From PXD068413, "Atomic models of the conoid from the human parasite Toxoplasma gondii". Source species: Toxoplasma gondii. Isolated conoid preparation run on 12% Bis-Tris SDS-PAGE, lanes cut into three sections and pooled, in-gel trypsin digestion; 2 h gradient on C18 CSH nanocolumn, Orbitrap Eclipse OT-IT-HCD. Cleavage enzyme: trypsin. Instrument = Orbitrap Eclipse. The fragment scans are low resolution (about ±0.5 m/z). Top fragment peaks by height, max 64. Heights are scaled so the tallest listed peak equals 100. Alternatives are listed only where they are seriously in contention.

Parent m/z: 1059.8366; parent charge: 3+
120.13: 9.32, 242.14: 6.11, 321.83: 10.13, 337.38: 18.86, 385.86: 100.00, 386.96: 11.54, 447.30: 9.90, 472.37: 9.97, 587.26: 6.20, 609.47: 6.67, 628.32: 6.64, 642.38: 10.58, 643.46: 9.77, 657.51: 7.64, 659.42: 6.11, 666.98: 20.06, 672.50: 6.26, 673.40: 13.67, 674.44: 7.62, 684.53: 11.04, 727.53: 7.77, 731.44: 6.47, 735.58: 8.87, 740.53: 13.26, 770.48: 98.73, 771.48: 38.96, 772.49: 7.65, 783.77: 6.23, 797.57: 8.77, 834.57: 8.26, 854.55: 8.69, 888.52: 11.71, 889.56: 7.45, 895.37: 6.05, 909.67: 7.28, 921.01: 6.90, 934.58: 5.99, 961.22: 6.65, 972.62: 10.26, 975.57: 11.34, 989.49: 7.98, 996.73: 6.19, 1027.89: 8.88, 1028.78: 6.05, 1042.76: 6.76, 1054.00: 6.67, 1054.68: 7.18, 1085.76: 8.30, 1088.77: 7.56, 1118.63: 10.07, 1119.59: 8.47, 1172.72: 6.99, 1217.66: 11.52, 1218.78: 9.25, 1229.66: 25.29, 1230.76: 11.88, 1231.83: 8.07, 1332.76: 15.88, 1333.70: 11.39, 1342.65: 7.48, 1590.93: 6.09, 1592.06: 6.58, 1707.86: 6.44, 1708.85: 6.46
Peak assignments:
385.86: y7²⁺
770.48: y7
771.48: y7 M+1
1229.66: y12
666.98: b12²⁺
337.38: y6²⁺
1332.76: b12
673.40: y6
740.53: b13²⁺
1230.76: y12 M+1
888.52: b8
1217.66: b11
1333.70: b12 M+1
972.62: y9
1118.63: b10
447.30: y4
120.13: Imm-F
1218.78: b11 M+1
854.55: b15²⁺
1119.59: b10 M+1
1085.76: y10
989.49: b9
674.44: y6 M+1
1342.65: y13
889.56: b8 M+1
909.67: b16-H2O²⁺
1172.72: y11
609.47: b11²⁺
1054.00: prec-H2O³⁺
628.32: b6
1708.85: b15 M+1
1707.86: b15
Call: SDRDGPPYTEVDFLDQLGSLSDPPEGSRK, firm
Modified residues: none | Molecular formula: C136H209N37O51 | Theoretical neutral mass: 3176.4898 Da | Error: -0.6 ppm | Intensity explained: 69% | Backbone bonds with an ion: 16 of 28 | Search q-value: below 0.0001 | From protein: Uncharacterized protein (TGME49_274120, S8GJQ7) | Residues: 134-162 | Neutral mass: 3176.488 Da | Residues whose order the peaks leave open: S1-P6, P7-Y8, L14-D15, S21-D22, P24-E25, G26-K29